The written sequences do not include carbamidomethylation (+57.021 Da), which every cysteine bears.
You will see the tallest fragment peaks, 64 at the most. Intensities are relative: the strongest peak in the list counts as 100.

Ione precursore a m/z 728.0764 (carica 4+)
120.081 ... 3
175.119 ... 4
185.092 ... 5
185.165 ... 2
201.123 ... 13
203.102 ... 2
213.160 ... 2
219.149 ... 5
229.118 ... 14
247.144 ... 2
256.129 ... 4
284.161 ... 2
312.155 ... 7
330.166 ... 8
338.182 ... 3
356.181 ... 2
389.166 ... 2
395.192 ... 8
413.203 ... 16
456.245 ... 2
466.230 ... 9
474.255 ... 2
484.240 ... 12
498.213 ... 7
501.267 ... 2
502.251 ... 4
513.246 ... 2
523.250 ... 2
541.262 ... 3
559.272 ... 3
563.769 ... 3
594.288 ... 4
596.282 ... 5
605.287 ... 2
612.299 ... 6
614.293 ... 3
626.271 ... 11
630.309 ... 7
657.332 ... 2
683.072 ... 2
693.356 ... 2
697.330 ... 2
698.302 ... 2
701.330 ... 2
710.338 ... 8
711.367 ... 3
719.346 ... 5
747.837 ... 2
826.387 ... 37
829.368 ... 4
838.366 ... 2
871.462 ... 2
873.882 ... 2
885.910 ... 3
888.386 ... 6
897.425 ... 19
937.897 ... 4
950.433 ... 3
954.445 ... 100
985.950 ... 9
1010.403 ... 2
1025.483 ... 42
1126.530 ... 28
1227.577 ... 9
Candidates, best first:
#1 FVAEQVSHHPPISCFYCECEEKR (confidence 60%)
Interpreted peaks: 120.08 (imm(F)); 175.12 (y1); 219.15 (a2); 247.14 (b2); 888.39 (y21 3+); 937.90 (y14 2+); 1010.40 (y7)

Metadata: In terms of species, the sample is from Homo sapiens. Conditions of this sample: strain: U2OS; material: cells; genotype: overexpression of TMEM55B-GFP; extract: GFP immunoprecipitation, gel bands. Peptides were produced with trypsin as the protease. Spectra were acquired by HCD fragmentation; the instrument was Orbitrap Fusion Lumos.